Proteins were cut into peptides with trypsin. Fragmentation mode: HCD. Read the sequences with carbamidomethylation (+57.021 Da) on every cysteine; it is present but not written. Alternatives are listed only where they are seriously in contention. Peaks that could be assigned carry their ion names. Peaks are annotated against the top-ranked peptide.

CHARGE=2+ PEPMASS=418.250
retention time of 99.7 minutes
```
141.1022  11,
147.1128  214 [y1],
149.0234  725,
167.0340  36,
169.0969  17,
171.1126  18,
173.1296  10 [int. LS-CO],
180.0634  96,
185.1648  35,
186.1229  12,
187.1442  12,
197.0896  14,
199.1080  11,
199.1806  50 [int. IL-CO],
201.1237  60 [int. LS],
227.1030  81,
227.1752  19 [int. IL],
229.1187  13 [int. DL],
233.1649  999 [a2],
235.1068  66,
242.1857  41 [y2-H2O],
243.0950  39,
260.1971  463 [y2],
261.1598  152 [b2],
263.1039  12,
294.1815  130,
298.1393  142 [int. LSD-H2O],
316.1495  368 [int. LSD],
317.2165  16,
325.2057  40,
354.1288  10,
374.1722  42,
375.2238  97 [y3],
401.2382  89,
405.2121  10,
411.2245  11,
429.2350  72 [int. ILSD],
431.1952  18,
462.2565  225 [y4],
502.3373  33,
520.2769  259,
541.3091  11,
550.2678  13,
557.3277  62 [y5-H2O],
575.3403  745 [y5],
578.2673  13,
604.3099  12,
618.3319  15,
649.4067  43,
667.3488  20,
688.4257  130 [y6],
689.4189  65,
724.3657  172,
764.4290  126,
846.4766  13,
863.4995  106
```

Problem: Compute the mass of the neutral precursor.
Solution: Take the m/z, subtract 1.00728, multiply what remains by 2, and you get 834.485 Da.

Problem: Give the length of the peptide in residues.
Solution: 7 residues in total.

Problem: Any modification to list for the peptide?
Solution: No, none.

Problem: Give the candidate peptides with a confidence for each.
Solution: FILSDLK (near certain)